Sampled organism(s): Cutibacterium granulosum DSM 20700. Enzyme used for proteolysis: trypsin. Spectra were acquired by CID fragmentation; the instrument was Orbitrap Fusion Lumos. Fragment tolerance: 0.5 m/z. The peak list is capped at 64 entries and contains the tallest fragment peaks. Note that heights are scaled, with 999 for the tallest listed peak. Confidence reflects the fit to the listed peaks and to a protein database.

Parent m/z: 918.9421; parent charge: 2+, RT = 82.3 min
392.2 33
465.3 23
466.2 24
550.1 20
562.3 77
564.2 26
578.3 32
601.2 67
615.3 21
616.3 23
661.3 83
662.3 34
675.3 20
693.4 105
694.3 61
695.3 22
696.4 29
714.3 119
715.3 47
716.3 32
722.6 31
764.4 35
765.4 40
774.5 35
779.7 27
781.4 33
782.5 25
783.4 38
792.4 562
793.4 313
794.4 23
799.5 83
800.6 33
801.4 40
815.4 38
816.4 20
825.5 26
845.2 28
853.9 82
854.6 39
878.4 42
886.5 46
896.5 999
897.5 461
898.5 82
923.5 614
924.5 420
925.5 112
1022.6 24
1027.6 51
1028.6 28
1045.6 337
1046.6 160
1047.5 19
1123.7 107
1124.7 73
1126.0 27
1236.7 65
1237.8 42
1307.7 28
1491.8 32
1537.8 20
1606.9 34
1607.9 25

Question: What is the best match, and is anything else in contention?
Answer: DALDGELTVMPYWDVL [99%]

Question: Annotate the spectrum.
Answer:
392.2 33 unknown
465.3 23 unknown
466.2 24 unknown
550.1 20 unknown
562.3 77 unknown
564.2 26 unknown
578.3 32 unknown
601.2 67 b6
615.3 21 unknown
616.3 23 unknown
661.3 83 unknown
662.3 34 unknown
675.3 20 unknown
693.4 105 unknown
694.3 61 unknown
695.3 22 unknown
696.4 29 b7-H2O
714.3 119 b7
715.3 47 b7 iso1
716.3 32 unknown
722.6 31 unknown
764.4 35 unknown
765.4 40 unknown
774.5 35 y6-H2O
779.7 27 unknown
781.4 33 unknown
782.5 25 unknown
783.4 38 unknown
792.4 562 y6
793.4 313 y6 iso1
794.4 23 unknown
799.5 83 unknown
800.6 33 unknown
801.4 40 unknown
815.4 38 b8
816.4 20 b8 iso1
825.5 26 unknown
845.2 28 unknown
853.9 82 unknown
854.6 39 unknown
878.4 42 unknown
886.5 46 a9
896.5 999 b9-H2O
897.5 461 b9-H2O iso1
898.5 82 unknown
923.5 614 y7
924.5 420 y7 iso1
925.5 112 unknown
1022.6 24 y8
1027.6 51 b10-H2O
1028.6 28 b10-H2O iso1
1045.6 337 b10
1046.6 160 b10 iso1
1047.5 19 unknown
1123.7 107 y9
1124.7 73 unknown
1126.0 27 unknown
1236.7 65 y10
1237.8 42 y10 iso1
1307.7 28 unknown
1491.8 32 b13
1537.8 20 y13
1606.9 34 b14
1607.9 25 b14 iso1

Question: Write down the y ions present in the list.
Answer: y6, y7, y8, y9, y10 and y13.

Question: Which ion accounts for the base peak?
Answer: m/z 896.5 is labelled b9-H2O, which refers to the first 9 residues (DALDGELTV), charge 1+ after loss of water.

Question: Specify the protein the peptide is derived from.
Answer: Aminopeptidase (L860_01605, A0A9X5R1N6), residues 425 to 440; the same sequence is also encoded elsewhere (other genes: 1).